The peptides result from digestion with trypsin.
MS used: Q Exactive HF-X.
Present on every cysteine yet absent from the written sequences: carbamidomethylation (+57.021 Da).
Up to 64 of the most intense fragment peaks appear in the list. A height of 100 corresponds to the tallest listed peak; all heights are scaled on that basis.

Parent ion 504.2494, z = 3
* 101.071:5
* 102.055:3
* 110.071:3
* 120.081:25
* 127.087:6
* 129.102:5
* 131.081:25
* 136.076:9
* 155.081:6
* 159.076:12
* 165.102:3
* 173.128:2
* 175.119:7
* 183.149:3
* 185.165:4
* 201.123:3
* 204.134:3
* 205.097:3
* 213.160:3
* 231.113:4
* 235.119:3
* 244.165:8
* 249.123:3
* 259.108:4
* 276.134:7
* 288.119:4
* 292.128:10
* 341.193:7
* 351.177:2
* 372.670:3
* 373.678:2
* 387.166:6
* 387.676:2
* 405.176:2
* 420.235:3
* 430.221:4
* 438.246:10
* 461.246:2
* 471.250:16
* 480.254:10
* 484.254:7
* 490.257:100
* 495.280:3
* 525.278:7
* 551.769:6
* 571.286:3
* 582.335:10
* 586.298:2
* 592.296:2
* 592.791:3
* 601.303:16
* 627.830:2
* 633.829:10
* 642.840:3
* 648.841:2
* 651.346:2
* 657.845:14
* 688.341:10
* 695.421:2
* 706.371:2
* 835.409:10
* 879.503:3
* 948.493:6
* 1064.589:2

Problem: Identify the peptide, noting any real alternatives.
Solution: SAEFQLFYSPHGK
How sure: 99%
Lower-ranked matches: none in contention

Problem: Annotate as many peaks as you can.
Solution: {"204.134": "y2+", "341.193": "y3+", "438.246": "y4+", "525.278": "y5+", "688.341": "y6+", "835.409": "y7+", "948.493": "y8+", "159.076": "b2+", "288.119": "b3+", "129.102": "y1-H2O+", "420.235": "y4-H2O+", "131.081": "a2+", "387.166": "int(EFQ-H2O)", "405.176": "int(EFQ)", "101.071": "immonium Q", "102.055": "immonium E", "110.071": "immonium H", "120.081": "immonium F", "136.076": "immonium Y"}

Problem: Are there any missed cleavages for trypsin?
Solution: None present.